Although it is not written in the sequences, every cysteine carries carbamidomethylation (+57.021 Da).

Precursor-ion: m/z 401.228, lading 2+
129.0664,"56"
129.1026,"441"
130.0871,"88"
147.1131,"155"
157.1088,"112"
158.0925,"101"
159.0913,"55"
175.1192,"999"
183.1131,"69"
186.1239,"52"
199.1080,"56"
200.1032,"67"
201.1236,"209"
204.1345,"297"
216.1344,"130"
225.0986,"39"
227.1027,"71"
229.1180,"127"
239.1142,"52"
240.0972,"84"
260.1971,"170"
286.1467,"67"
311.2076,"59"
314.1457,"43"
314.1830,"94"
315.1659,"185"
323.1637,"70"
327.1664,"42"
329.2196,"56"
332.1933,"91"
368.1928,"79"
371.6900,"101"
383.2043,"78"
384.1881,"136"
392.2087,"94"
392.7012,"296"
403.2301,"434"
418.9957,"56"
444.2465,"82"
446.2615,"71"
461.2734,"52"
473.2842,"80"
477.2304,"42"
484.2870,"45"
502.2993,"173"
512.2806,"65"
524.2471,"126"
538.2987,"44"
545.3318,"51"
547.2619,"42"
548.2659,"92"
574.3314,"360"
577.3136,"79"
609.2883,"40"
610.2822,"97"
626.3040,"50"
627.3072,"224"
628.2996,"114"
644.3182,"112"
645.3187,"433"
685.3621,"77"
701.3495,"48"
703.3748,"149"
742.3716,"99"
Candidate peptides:
1) QQVADLK, 90%
Monoisotopic mass: 800.4392 Da
Intensity explained: 15%
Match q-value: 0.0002
Order taken from the database: A4-D5
Peaks accounted for:
y1-H2O+: 129.1026
y1-NH3+: 130.0871
y1+: 147.1131
b2-H2O+: 239.1142
b2-NH3+: 240.0972
y2+: 260.1971
y4+: 446.2615
b5-H2O+: 524.2471
y5+: 545.3318

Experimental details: The sample was taken from Moorella thermoacetica ATCC 39073. Conditions of this sample: strain: ATCC 39073. Digestion enzyme: trypsin. Recorded with HCD fragmentation (instrument: Orbitrap Fusion Lumos).